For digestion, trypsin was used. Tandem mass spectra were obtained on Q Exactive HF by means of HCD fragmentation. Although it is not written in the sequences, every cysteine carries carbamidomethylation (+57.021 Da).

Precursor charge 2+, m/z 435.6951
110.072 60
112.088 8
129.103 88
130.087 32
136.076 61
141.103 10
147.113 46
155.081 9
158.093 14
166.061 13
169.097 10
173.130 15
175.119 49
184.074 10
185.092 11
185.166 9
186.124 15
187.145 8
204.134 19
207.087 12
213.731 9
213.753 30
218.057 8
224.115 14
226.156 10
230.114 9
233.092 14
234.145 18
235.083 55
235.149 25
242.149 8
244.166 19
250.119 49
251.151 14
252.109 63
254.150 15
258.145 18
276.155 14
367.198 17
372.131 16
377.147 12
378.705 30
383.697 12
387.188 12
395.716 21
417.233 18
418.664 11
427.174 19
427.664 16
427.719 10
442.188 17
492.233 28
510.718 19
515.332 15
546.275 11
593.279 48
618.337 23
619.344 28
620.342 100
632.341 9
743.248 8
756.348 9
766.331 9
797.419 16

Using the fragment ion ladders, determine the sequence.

The precursor's neutral mass is 869.376 Da, given m/z 435.6951 and charge 2+.

Here is the y series, read from the C-terminus and starting from water plus a proton (19.018):
y1 147.113: +128.095 = K
y2 276.155: +129.042 = E
y4 492.233: +216.078 = possibly D + T, or E + S
y5 593.279: +101.046 = T
y6 756.348: +163.069 = Y
From the final y ion to the whole peptide (MH+): 114.03 = N

These steps get as far as NYT(216.078 Da)EK, leaving the gaps open.

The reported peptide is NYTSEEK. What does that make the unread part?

216.078 Da is SE, whose residues add up to 216.075.
Peptide mass: 869.377 Da (calculated).

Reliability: 99%
Explained peaks: 147.113: y1; 276.155: y2; 492.233: y4; 593.279: y5; 756.348: y6; 129.103: y1-H2O; 130.087: y1-NH3; 258.145: y2-H2O; 387.188: y3-H2O; 250.119: a2; 136.076: Imm-Y